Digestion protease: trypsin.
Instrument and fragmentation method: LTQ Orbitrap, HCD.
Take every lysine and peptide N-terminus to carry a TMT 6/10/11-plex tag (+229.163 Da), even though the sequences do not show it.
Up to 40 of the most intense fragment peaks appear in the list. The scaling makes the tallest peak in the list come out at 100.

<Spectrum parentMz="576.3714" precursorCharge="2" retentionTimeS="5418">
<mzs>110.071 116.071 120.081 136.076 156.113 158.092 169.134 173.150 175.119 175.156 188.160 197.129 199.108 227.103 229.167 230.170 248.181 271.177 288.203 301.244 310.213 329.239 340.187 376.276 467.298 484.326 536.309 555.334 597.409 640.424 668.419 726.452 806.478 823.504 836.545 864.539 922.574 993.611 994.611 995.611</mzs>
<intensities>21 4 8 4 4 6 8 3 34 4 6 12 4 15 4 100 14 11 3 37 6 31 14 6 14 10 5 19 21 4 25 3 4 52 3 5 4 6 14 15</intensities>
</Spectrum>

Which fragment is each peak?
175.119 y1 +R
288.203 y2 +I
484.326 y4 +PV
597.409 y5 +L
726.452 y6 +E
823.504 y7 +P
329.239 b1 +V
555.334 b3 +PE
668.419 b4 +L
864.539 b6 +PV
158.092 y1-NH3
271.177 y2-NH3
467.298 y4-NH3
806.478 y7-NH3
301.244 a1
640.424 a4
836.545 a6
169.134 internal PV-CO
197.129 internal PV
199.108 internal PE-CO
227.103 internal PE
310.213 internal LPV
340.187 internal PEL
536.309 internal PELPV
230.170 whole tag

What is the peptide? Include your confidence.
VPELPVIR
Certainty: 0.99

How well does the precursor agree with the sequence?
Computed m/z 576.3711, giving +0.5 ppm error.

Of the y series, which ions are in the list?
y1, y2, y4, y5, y6 and y7.